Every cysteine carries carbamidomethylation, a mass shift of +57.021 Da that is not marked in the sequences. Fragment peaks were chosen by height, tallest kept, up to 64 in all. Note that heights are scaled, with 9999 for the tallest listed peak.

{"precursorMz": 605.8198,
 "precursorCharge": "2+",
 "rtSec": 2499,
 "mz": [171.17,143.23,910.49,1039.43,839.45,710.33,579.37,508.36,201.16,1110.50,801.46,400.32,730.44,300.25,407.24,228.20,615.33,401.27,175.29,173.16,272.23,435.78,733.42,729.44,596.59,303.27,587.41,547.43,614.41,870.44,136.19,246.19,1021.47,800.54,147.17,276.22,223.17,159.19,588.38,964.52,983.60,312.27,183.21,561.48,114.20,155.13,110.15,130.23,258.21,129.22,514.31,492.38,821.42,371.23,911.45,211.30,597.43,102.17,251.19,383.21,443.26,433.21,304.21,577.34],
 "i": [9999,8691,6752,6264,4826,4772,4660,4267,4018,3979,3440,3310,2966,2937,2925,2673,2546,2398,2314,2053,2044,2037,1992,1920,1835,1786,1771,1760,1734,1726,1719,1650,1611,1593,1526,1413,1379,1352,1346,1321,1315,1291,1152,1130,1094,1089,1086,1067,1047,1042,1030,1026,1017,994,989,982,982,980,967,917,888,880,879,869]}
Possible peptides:
1. VQLHWDEKR - 90%
Mods: none
Chemical formula: C54H83N17O15
Theoretical neutral mass: 1209.6255 Da
Matched intensity: 14%
Cleavages seen: 6 of 8
Stretches of unproven order: V1-Q2, D6-E7
Annotated peaks: imm(H) 110.15, imm(W) 159.19, y1 175.29, b2-NH3 211.30, b2 228.20, y2 303.27, y6++ 435.78, y7++ 492.38, y4 547.43, y5 733.42, y6 870.44, y7 983.60

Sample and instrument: Sample species: Salmonella phage SPN3US. The study asks whether mass spectrometry can characterise the proteome of the giant Salmonella phage SPN3US during liquid infection of Salmonella Typhimurium. Cultures were infected with phage or mock-infected with buffer and sampled at several time points after infection. Whole-cell proteins were separated by SDS-PAGE and each lane was cut into slices for LC-MS/MS. The sample: material: cells; medium: M9CA medium with glucose. Proteins were digested with trypsin. Data were collected on Orbitrap Fusion Lumos. Low-resolution MS/MS; allow 0.5 m/z on fragment masses.